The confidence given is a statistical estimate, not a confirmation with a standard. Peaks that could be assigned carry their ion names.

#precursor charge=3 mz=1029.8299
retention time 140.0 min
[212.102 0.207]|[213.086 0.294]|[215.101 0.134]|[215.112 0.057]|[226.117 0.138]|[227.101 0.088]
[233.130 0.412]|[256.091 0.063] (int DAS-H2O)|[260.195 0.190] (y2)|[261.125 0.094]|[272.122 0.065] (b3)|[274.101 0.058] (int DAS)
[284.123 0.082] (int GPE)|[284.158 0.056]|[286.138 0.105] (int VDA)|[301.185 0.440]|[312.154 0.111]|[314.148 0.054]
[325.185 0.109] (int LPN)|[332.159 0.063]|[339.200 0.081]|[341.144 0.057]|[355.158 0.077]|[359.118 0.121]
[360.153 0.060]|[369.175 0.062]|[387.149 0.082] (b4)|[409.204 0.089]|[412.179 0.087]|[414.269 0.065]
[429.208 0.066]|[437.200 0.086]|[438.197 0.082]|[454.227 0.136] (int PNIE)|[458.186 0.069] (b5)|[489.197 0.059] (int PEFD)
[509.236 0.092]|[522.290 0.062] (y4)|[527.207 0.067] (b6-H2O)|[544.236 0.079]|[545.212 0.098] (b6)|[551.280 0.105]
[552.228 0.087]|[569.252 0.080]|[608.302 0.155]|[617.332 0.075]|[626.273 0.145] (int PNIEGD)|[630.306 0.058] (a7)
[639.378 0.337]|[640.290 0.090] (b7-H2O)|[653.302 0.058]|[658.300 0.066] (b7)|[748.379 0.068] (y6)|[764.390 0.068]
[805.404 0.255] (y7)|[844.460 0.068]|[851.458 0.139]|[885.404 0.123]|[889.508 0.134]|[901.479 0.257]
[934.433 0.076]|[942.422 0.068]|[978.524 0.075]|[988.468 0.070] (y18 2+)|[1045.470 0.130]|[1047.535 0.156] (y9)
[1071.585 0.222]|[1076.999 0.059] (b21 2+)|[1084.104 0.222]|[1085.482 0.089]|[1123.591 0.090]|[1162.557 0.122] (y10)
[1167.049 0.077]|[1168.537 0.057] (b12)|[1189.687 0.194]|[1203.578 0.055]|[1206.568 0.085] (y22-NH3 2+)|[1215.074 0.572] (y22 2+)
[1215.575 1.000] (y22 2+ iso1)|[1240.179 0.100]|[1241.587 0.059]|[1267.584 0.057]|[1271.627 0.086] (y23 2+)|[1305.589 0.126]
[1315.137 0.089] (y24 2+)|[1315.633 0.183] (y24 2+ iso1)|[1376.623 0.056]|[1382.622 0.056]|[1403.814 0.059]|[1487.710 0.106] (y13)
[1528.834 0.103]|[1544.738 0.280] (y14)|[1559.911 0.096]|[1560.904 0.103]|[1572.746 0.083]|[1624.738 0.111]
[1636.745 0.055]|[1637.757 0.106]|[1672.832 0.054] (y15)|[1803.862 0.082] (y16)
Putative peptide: GDVDASLPNIEGDMKGPEVDIEGPEFDIK selected as M+1 (0.85)
Modifications: none
Molecular formula: C133H208N32O50S
Monoisotopic mass: 3085.4438 Da
Share of listed intensity explained: 40%
Bonds covered: 18 of 28
Observed mass: 3086.468 Da (M+1 peak)

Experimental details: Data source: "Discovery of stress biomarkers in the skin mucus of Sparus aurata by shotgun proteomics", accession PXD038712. The biological material was derived from Sparus aurata. Sample conditions: material: skin mucus; treatment: hypoxia. Digestion enzyme: trypsin. Data acquired on Q Exactive.